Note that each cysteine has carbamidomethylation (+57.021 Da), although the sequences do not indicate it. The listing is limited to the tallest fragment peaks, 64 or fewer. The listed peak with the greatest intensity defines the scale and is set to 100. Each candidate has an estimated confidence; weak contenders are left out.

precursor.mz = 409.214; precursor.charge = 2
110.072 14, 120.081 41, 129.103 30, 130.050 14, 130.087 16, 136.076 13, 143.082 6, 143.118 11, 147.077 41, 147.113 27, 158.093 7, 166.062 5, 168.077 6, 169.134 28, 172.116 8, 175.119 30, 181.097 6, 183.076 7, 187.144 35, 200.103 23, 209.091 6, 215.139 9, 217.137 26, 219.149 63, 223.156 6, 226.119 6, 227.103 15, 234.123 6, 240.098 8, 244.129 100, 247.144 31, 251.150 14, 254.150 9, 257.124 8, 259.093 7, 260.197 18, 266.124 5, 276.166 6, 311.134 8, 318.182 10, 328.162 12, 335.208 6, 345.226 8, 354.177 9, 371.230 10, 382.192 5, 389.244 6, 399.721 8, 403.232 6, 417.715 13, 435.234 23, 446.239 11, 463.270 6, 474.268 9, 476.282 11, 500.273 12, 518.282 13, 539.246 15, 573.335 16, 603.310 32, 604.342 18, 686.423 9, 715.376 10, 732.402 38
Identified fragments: 147.077 y1, 244.129 y2, 247.144 b2, 318.182 b3, 446.239 b4, 130.050 y1-NH3, 226.119 y2-H2O, 227.103 y2-NH3, 354.177 y3-H2O, 219.149 a2, 328.162 internal-AQQ, 120.081 immonium F
Best hit: FVAQQPQ
P(correct): 0.95
Molecular formula: C37H56N10O11
Theoretical neutral mass: 816.4130 Da
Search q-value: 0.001
Measured neutral mass: 816.413 Da
Cleavage: one end was not made by the enzyme
Order not fixed by the main ion series: F1-V2

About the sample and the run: Sample origin: Moorella thermoacetica ATCC 39073. Sample conditions: strain: ATCC 39073. Protein digestion was performed with trypsin. MS instrument: Orbitrap Fusion Lumos | fragmentation: HCD.